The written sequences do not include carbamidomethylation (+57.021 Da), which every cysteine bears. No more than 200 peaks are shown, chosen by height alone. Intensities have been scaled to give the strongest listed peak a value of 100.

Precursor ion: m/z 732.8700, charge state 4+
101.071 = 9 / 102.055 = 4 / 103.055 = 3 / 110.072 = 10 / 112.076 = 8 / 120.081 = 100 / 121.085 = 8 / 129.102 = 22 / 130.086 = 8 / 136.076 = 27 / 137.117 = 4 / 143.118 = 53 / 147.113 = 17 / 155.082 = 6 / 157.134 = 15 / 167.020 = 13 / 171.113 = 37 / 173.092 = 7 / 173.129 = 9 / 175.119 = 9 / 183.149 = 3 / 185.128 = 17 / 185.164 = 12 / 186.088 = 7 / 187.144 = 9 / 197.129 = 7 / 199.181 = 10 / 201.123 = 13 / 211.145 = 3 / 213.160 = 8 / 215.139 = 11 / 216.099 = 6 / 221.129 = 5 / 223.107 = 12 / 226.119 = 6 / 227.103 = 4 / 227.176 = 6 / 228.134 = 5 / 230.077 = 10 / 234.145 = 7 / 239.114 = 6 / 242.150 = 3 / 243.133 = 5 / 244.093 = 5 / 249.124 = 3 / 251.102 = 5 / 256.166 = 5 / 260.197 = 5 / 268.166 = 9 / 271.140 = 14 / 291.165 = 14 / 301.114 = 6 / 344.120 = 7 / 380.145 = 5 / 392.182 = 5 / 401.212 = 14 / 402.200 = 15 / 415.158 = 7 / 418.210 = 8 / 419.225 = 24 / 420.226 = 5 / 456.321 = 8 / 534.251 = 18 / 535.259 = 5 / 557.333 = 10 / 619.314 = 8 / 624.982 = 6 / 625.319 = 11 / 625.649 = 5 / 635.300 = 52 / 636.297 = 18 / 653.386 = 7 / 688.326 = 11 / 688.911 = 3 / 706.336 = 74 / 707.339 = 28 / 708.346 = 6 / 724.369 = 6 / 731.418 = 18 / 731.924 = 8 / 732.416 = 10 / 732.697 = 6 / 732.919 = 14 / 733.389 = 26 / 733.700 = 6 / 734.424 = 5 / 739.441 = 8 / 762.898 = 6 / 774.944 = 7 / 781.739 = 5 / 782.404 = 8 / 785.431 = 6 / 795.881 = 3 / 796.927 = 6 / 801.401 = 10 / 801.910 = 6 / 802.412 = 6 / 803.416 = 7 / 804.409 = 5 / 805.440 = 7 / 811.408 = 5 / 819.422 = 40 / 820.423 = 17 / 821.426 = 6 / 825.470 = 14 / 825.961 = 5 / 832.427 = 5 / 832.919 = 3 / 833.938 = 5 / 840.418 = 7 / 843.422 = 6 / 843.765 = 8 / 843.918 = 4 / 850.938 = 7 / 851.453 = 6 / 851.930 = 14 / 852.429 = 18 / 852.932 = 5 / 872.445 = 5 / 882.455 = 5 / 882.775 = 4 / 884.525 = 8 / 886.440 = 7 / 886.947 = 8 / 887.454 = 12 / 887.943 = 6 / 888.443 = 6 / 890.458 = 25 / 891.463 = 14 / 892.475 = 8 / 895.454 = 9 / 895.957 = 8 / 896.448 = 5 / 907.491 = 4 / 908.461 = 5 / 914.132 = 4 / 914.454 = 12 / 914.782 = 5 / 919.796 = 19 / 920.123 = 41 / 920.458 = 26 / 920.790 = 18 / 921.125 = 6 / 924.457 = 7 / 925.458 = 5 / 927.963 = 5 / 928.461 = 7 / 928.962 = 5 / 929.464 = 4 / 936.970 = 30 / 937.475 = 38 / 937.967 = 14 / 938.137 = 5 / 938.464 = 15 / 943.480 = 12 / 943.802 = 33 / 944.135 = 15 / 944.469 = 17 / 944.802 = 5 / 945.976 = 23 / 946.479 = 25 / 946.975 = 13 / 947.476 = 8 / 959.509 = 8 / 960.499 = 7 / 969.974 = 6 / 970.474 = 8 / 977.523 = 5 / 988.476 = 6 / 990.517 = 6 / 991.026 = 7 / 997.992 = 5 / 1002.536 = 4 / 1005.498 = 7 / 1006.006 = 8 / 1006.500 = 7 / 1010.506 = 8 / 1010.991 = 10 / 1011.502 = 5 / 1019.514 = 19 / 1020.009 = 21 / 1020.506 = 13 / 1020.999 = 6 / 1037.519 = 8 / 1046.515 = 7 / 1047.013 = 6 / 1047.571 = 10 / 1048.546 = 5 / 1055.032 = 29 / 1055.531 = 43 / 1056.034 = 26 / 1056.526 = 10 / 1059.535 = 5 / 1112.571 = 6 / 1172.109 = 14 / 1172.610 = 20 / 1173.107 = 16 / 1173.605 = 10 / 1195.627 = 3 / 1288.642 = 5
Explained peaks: 147.11 (y1) | 234.15 (y2) | 291.17 (y3) | 419.23 (y4) | 534.25 (y5) | 635.30 (y6) | 706.34 (y7) | 819.42 (y8) | 890.46 (y9) | 1037.52 (y10) | 1172.11 (y22++) | 781.74 (y22+++) | 919.80 (y26+++) | 943.48 (y27+++) | 171.11 (b2) | 1288.64 (b12) | 851.93 (b16++) | 895.45 (b17++) | 945.98 (b18++) | 1019.51 (b19++) | 1055.03 (b20++) | 129.10 (y1-H2O) | 130.09 (y1-NH3) | 401.21 (y4-H2O) | 402.20 (y4-NH3) | 688.33 (y7-H2O) | 801.40 (y8-H2O) | 872.45 (y9-H2O) | 811.41 (y16-H2O++) | 886.44 (b17-H2O++) | 936.97 (b18-H2O++) | 1010.51 (b19-H2O++) | 1010.99 (b19-NH3++) | 1046.52 (b20-NH3++) | 143.12 (a2) | 155.08 (internal-PG) | 157.13 (internal-AL-CO) | 173.09 (internal-AT) | 173.13 (internal-LS-CO) | 185.13 (internal-AL) | 186.09 (internal-AN) | 201.12 (internal-LS) | 216.10 (internal-DQ-CO) | 221.13 (internal-TF-CO) | 227.10 (internal-PE) | 230.08 (internal-ND) | 244.09 (internal-DQ) | 249.12 (internal-TF) | 256.17 (internal-ALA) | 301.11 (internal-AND) | 344.12 (internal-NDN) | 415.16 (internal-ANDN) | 101.07 (imm(Q)) | 102.06 (imm(E)) | 110.07 (imm(H)) | 120.08 (imm(F)) | 121.09 (imm(F) iso1) | 420.23 (y4 iso1) | 535.26 (y5 iso1) | 636.30 (y6 iso1) | 707.34 (y7 iso1) | 708.35 (y7 iso2) | 820.42 (y8 iso1) | 821.43 (y8 iso2) | 852.43 (b16++ iso1) | 852.93 (b16++ iso2) | 886.95 (b17-H2O++ iso1) | 887.45 (b17-H2O++ iso2) | 891.46 (y9 iso1) | 895.96 (b17++ iso1) | 920.12 (y26+++ iso1) | 920.46 (y26+++ iso2) | 920.79 (y26+++ iso3) | 937.48 (b18-H2O++ iso1) | 946.48 (b18++ iso1) | 946.98 (b18++ iso2) | 947.48 (b18++ iso3) | 1020.01 (b19++ iso1) | 1020.51 (b19++ iso2) | 1021.00 (b19++ iso3) | 1047.01 (b20-NH3++ iso1) | 1055.53 (b20++ iso1) | 1056.03 (b20++ iso2) | 1056.53 (b20++ iso3) | 1172.61 (y22++ iso1) | 1173.11 (y22++ iso2) | 1173.61 (y22++ iso3)
Proposed peptide: VANDNAPEHALRPGFLSTFALATDQGSK as its M+1 isotope, probability 90%
Modified residues: none | Cleavages seen: 16 of 27 | From protein: Ragulator complex protein LAMTOR3 (LAMTOR3, Q9UHA4) | Measured neutral mass: 2927.451 Da (M+1 peak) | Order not fixed by the main ion series: N3-A6, P7-R12, P13-L16

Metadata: Source species: Homo sapiens. Recorded for this sample: material: prostate tissue, formalin-fixed paraffin-embedded; method: Super-SILAC spike-in standard, SAX fractionation, Q Exactive; extract: whole cell protein extract, FASP digest. Cleavage enzyme: trypsin. Precursors were fragmented using HCD.